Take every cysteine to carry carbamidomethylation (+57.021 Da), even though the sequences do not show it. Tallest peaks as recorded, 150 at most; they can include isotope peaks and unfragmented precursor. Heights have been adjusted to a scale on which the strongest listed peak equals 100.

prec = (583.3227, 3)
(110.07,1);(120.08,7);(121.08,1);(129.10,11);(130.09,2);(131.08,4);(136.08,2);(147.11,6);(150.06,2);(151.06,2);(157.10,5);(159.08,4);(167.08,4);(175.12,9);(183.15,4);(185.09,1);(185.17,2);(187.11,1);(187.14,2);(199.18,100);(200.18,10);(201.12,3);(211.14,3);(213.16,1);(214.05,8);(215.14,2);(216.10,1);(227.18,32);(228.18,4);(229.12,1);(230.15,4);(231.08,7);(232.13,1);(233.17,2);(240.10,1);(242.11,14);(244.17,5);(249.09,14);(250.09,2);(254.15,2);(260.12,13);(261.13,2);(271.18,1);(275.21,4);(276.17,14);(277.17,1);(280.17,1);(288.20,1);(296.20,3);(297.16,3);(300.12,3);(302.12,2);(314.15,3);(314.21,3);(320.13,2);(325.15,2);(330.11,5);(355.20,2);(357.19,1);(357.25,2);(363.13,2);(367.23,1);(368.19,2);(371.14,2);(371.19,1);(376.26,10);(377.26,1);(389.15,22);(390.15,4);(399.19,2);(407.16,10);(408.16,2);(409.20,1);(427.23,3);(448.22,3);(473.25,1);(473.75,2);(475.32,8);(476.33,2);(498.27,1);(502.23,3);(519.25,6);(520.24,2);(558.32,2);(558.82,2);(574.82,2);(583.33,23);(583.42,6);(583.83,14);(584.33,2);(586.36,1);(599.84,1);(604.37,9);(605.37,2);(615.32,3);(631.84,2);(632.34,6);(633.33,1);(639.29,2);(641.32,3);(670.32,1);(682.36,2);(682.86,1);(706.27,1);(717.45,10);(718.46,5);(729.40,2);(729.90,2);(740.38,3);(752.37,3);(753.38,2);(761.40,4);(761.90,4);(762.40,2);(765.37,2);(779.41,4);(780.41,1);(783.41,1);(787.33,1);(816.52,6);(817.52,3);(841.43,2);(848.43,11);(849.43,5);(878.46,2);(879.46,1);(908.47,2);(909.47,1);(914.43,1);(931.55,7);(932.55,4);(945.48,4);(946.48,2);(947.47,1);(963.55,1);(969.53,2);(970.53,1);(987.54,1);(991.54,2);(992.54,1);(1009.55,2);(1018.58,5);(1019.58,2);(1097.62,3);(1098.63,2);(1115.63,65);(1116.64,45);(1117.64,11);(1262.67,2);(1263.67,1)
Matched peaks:
y1-H2O 129.10
y1-NH3 130.09
int SA-CO 131.08
y1 147.11
int PS-CO 157.10
int SA 159.08
int PS-H2O 167.08
int PS 185.09
int VL-CO 185.17
a2 199.18
a2 iso1 200.18
int LS 201.12
int VL 213.16
b2 227.18
b2 iso1 228.18
int EV 229.12
int TK 230.15
int TM[Oxidation]-H2O 231.08
int SAT-H2O 242.11
int TM[Oxidation] 249.09
int TM[Oxidation] iso1 250.09
int SAT 260.12
int SAT iso1 261.13
y2 275.21
b3-H2O 296.20
int PSD 300.12
int ATM[Oxidation]-H2O 302.12
b3 314.21
int ATM[Oxidation] 320.13
b4-H2O 367.23
y3 376.26
y3 iso1 377.26
int PSDV 399.19
int SATM[Oxidation] 407.16
int SATM[Oxidation] iso1 408.16
y4 475.32
y4 iso1 476.33
y10++ 558.32
y10++ iso1 558.82
precursor+++ 583.33
y5-H2O 586.36
y11-CH4SO++ 599.84
y5 604.37
y5 iso1 605.37
b6-H2O 615.32
y11++ 631.84
b6 633.33
int PSDVLE 641.32
y12++ 682.36
y12++ iso1 682.86
y6 717.45
y6 iso1 718.46
y14-CH4SO++ 729.40
y14-CH4SO++ iso1 729.90
y14++ 761.40
y14++ iso1 761.90
y14++ iso2 762.40
y7 816.52
y7 iso1 817.52
b9-H2O 914.43
y8 931.55
y8 iso1 932.55
y9 1018.58
y9 iso1 1019.58
y10-H2O 1097.62
y10-H2O iso1 1098.63
y10 1115.63
y10 iso1 1116.64
y10 iso2 1117.64
y11 1262.67
y11 iso1 1263.67
Likeliest peptide: LLSATM[Oxidation]PSDVLEVTKK, probability 0.99
Modified residues: oxidation on M6; Monoisotopic mass: 1746.9437 Da; Mass error: +1.4 ppm; Cleavages seen: 14 of 15; Species: Homo sapiens; Neutral mass: 1746.946 Da

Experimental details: Taxonomy: Homo sapiens. MS/MS fragmentation: HCD.